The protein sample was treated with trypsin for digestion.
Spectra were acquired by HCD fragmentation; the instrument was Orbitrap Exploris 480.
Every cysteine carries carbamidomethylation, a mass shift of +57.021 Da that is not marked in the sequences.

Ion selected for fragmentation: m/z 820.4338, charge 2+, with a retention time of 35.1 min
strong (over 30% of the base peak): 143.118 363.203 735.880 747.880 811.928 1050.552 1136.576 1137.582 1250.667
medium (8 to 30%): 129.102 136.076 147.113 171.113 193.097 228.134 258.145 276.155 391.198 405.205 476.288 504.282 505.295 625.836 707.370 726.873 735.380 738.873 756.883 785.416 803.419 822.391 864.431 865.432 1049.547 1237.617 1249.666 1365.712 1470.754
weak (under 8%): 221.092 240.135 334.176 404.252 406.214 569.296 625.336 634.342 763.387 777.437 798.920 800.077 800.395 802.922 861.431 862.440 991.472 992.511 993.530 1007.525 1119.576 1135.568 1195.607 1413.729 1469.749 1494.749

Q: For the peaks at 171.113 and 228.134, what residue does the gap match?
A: The residue mass of glycine (G) is 57.021, which matches the gap of 57.021.

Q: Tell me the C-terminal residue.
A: Residue: lysine (K).

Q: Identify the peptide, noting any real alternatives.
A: AVGYLSGKTEETKEK
Assignment confidence: secure, 99%

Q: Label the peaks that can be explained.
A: 129.10: y1-H2O, 136.08: Imm-Y, 143.12: a2, 147.11: y1, 171.11: b2, 228.13: b3, 258.15: y2-H2O, 276.16: y2, 334.18: int GYL, 363.20: a4, 391.20: b4, 404.25: y3, 476.29: a5, 504.28: b5, 505.30: y4, 625.34: y11^2, 634.34: y5, 735.38: y13^2, 763.39: y6, 864.43: y7, 865.43: y7+i, 1049.55: y9, 1135.57: b11, 1136.58: y10, 1249.67: y11, 1469.75: y13

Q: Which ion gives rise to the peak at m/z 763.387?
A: The peak at m/z 763.387 is y6: the last 6 residues (EETKEK), charge 1+.